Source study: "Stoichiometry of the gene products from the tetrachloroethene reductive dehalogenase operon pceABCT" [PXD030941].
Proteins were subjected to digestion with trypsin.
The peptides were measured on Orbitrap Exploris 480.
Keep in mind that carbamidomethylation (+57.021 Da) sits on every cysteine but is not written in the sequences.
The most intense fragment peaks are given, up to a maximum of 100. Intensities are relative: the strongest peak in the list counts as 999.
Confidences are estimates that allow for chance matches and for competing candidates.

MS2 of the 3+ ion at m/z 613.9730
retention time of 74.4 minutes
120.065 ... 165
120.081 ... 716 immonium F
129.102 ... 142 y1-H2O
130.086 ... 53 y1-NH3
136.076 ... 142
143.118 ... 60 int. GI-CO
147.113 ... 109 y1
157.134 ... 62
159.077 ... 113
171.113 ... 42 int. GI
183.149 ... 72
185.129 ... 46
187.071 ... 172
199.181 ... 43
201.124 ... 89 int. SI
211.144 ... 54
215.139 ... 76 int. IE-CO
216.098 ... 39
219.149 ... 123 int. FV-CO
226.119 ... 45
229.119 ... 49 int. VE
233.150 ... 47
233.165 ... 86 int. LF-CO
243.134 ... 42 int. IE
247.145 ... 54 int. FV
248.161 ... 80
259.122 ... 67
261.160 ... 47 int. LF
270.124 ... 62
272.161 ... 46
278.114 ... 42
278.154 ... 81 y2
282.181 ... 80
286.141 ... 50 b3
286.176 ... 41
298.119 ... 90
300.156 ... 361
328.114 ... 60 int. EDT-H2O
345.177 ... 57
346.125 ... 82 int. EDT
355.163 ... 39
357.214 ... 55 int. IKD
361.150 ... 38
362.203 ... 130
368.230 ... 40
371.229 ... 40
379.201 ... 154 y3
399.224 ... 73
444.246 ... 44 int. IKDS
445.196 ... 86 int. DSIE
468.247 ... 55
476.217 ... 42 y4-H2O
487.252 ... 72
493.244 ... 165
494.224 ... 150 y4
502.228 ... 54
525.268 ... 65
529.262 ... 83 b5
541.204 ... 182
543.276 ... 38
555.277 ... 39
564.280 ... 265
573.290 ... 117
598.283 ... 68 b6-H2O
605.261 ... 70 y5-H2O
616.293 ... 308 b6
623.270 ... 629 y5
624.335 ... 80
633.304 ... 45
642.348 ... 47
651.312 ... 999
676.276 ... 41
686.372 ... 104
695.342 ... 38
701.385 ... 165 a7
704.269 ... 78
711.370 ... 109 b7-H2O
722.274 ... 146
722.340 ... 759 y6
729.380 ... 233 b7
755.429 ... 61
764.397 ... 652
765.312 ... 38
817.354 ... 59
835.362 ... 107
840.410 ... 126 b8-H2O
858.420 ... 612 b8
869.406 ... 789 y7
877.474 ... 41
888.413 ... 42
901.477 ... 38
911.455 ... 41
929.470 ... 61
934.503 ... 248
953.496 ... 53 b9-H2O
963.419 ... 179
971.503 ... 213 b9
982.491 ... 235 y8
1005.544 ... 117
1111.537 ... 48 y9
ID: DGIKDSIELFVEDTMK
Reliability: 99%
Modifications: none; Monoisotopic mass: 1838.8972 Da; Error: -0.0 ppm; Backbone bonds with an ion: 12 of 15